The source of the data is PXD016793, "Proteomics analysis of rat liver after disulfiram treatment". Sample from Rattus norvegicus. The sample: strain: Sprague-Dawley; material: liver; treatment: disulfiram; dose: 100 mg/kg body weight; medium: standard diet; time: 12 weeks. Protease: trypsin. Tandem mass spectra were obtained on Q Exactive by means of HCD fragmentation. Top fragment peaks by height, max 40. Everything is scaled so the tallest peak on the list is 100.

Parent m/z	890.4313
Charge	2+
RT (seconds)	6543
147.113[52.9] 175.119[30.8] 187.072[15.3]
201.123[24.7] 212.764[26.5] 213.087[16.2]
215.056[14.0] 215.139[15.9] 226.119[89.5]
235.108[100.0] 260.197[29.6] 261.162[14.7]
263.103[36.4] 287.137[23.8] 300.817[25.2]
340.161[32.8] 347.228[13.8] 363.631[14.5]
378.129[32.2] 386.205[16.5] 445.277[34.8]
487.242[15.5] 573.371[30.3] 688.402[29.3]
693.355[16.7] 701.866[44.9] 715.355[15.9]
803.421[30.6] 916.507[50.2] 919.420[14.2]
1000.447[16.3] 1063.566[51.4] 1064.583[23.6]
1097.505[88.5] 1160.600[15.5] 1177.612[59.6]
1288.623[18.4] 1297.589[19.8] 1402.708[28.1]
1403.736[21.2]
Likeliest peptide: DFDPQNFLDDKGQLK (0.99)
PTMs: none
Formula: C79H118N20O27
Cleavages seen: 11 of 14
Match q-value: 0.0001
Stretches of unproven order: D1-F2, P4-Q5, G12-Q13
Fragment assignments:
  147.113 y1+
  260.197 y2+
  445.277 y4+
  573.371 y5+
  688.402 y6+
  803.421 y7+
  916.507 y8+
  1063.566 y9+
  1177.612 y10+
  1402.708 y12+
  701.866 y12++
  263.103 b2+
  378.129 b3+
  1160.600 y10-NH3+
  693.355 y12-NH3++
  235.108 a2+
  213.087 int(DP)
  226.119 int(PQ)
  261.162 int(FL)
  340.161 int(PQN)